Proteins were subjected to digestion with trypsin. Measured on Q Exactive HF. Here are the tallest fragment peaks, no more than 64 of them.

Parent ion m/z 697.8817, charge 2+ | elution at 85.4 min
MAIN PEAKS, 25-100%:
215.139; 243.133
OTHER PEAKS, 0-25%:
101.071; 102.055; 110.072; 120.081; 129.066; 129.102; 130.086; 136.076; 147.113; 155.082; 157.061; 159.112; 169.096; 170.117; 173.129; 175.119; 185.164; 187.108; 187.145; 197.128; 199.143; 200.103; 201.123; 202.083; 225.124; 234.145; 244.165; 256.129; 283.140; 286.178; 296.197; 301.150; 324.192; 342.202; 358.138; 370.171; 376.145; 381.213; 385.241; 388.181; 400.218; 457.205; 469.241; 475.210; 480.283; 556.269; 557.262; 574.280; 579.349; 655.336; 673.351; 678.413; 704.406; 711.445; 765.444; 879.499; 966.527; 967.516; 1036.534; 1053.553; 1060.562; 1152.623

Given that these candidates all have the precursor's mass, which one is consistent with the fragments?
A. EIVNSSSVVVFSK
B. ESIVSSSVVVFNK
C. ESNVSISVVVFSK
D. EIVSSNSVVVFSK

Candidate D.

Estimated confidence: near certain
Interpreted peaks:
mz,ion
102.055,a1+
120.081,imm F
129.102,y1-H2O+
130.086,y1-NH3+
147.113,y1+
159.112,internal VS-CO
169.096,internal VS-H2O
187.108,internal VS
199.143,internal VV
202.083,internal SN
215.139,a2+
225.124,b2-H2O+
234.145,y2+
243.133,b2+
283.140,internal NSV-H2O
286.178,internal SVV
301.150,internal NSV
324.192,b3-H2O+
342.202,b3+
376.145,internal SSNS
381.213,y3+
385.241,internal SVVV
388.181,internal VSSN
400.218,internal NSVV
480.283,y4+
579.349,y5+
678.413,y6+
765.444,y7+
879.499,y8+
966.527,y9+
1036.534,y10-NH3+
1053.553,y10+
1152.623,y11+